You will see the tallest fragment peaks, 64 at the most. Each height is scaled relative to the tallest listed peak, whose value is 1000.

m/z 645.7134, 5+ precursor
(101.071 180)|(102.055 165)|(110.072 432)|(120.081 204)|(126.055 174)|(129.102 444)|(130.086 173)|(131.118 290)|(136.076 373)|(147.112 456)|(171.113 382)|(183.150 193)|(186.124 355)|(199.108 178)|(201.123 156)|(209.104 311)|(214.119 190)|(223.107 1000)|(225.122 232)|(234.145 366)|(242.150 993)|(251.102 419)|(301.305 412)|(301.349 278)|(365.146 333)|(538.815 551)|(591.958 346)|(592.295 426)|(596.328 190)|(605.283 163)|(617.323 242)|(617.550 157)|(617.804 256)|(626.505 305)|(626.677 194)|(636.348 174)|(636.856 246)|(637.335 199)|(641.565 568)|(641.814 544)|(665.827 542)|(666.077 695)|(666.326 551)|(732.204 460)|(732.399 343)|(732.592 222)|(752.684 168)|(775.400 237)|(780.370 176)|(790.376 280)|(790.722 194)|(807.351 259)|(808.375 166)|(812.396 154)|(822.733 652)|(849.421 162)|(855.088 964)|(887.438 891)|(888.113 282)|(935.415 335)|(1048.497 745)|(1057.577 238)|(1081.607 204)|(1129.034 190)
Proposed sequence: SYNVTPPPIEESHPYFHEIYSDRRYK - fairly confident, 90%
Molecular formula: C148H210N38O44
Calculated monoisotopic mass: 3223.5363 Da
Precursor mass error: -1.8 ppm
Cleavages seen: 8 of 25
Source protein: Bisphosphoglycerate mutase (Bpgm, P15327)
Residues: 118-143
Neutral mass: 3223.531 Da
Fragment annotation:
102.055 → immonium E
110.072 → immonium H
120.081 → immonium F
129.102 → y1-H2O
130.086 → y1-NH3
136.076 → immonium Y
147.112 → y1
223.107 → a2
251.102 → b2
365.146 → b3
591.958 → y13³⁺
592.295 → y13³⁺ isotope
752.684 → y17³⁺
790.376 → y18³⁺
822.733 → y19³⁺
855.088 → y20³⁺
887.438 → y13²⁺

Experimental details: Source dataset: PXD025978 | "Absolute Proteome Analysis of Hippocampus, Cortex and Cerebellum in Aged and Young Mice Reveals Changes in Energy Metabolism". The sample under study is from Mus musculus. Sample details: strain: C57BL/10J; extract: SDS lysate, MED FASP LysC and trypsin digest. Enzyme used for proteolysis: trypsin. Note that the data were acquired on Q Exactive HF with HCD fragmentation.